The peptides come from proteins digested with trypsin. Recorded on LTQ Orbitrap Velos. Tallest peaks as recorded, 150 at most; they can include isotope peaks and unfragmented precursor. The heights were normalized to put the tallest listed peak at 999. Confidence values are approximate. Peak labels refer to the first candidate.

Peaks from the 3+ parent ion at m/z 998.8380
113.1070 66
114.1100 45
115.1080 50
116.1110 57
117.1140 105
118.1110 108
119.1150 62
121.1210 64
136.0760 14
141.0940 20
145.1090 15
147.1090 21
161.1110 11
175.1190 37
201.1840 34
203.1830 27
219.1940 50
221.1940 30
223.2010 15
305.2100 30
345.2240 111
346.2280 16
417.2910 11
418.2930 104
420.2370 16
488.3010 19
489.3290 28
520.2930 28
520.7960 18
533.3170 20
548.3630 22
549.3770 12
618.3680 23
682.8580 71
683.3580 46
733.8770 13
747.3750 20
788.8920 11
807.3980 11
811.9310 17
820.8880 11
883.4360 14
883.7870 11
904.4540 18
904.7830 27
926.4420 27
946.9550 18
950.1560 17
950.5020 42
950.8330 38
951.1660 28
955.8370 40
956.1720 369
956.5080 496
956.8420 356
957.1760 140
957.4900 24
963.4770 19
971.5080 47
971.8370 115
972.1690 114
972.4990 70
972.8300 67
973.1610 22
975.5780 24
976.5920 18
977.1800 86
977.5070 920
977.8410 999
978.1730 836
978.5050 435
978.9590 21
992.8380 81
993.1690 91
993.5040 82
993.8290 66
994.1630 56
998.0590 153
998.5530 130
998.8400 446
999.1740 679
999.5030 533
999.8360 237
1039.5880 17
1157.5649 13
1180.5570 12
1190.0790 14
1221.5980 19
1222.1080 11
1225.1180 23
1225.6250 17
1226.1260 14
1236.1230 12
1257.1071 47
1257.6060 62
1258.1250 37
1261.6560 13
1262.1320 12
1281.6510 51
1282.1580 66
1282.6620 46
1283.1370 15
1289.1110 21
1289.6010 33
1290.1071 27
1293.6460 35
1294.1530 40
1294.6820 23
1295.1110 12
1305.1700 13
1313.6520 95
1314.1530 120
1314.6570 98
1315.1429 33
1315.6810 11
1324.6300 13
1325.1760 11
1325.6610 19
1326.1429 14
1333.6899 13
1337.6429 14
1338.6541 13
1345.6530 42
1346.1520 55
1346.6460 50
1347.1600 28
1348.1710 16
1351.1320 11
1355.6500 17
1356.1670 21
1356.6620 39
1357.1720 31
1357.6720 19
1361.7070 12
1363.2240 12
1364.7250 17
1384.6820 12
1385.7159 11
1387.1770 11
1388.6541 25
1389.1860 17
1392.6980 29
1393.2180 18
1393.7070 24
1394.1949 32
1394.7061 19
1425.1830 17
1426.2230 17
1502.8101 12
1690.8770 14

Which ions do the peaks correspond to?
175.12 -> y1 +R, 345.22 -> y3 +VA, 1039.59 -> y6 +M[Oxidation]K[iTRAQ8plex]D, 520.29 -> y6^2, 946.96 -> y13^2, 1289.11 -> y19^2, 418.29 -> b1 +[iTRAQ8plex]-L, 489.33 -> b2 +A, 618.37 -> b3 +E, 1364.73 -> b9, 682.86 -> b9^2, 747.38 -> b10^2 +E, 820.89 -> b11^2 +M[Oxidation], 1325.66 -> b17^2, 807.40 -> y11-NH3^2, 1180.56 -> y17-NH3^2, 1257.11 -> y19-CH4SO^2, 977.51 -> precursor-CH4SO^3, 992.84 -> precursor-H2O^3, 998.84 -> precursor^3, 305.21 -> tag ion, 113.11 -> reporter, 114.11 -> reporter, 115.11 -> reporter, 116.11 -> reporter, 117.11 -> reporter, 118.11 -> reporter, 119.12 -> reporter, 121.12 -> reporter, 346.23 -> y3 isotope, 520.80 -> y6^2 isotope, 683.36 -> b9^2 isotope, 977.84 -> precursor-CH4SO^3 isotope, 978.17 -> precursor-CH4SO^3 2nd isotope, 978.51 -> precursor-CH4SO^3 3rd isotope, 993.17 -> precursor-H2O^3 isotope, 993.50 -> precursor-H2O^3 2nd isotope, 999.17 -> precursor^3 isotope, 999.50 -> precursor^3 2nd isotope, 999.84 -> precursor^3 3rd isotope, 1257.61 -> y19-CH4SO^2 isotope

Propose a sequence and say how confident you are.
[iTRAQ8plex]-LAEQAERFDEM[Oxidation]VTDM[Oxidation]K[iTRAQ8plex]DVAR
Reliability: very high, 99%

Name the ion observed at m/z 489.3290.
The ion b2 gives the peak at m/z 489.3290; it corresponds to the first 2 residues (LA), charge 1+.

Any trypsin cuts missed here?
Missed after R7 and K16; count 2.

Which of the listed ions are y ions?
y1, y3, y6, y13 and y19.

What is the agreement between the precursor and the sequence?
The calculated m/z is 998.8422, so the error is -4.2 ppm.